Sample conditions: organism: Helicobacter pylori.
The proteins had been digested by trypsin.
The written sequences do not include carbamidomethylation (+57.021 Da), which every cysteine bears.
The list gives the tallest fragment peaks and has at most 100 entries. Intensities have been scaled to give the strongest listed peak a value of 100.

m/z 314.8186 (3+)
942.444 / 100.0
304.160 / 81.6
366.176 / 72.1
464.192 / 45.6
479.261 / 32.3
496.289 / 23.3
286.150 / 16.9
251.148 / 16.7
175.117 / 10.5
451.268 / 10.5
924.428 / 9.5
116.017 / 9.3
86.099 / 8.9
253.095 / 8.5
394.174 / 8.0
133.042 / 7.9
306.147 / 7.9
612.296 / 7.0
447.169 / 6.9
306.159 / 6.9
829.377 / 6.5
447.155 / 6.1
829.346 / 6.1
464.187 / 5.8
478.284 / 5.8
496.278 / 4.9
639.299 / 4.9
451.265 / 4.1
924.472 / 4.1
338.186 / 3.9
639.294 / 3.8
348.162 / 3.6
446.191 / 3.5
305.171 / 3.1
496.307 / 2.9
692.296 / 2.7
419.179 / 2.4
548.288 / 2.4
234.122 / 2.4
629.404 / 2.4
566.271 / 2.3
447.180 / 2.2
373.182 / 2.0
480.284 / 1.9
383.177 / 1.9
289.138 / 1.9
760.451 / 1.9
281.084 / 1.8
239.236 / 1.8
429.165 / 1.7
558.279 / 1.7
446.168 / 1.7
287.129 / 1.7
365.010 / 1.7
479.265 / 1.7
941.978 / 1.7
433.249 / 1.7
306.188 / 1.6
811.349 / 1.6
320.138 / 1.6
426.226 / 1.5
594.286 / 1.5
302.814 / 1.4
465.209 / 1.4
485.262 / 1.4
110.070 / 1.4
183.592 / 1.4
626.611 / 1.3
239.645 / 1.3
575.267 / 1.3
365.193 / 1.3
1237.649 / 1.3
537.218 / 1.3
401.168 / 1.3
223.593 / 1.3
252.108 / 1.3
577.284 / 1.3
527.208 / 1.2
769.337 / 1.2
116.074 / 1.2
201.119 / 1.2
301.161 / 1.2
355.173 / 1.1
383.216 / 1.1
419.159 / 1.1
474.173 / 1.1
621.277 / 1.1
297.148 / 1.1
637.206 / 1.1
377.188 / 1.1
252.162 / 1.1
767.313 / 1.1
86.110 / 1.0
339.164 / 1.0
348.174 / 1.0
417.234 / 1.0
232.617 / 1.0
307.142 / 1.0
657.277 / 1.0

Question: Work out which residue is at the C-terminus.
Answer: Arginine (R)

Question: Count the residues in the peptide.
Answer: Number of residues: 7.

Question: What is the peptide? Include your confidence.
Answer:
  IHDLCER (99%)

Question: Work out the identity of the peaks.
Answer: 86.099 imm L/I, 110.070 imm H, 133.042 imm C(cam), 175.117 y1, 183.592 b3++, 223.593 y3-H2O++, 251.148 b2, 253.095 int(HD), 286.150 y2-H2O, 289.138 y4++, 304.160 y2, 338.186 a3, 348.162 b3-H2O, 366.176 b3, 447.169 y3-NH3, 451.265 a4, 464.192 y3, 479.261 b4, 577.284 y4, 621.277 b5-H2O, 639.294 b5, 692.296 y5, 811.349 y6-H2O, 829.377 y6, 942.444 precursor

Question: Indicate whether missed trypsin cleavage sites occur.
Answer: None.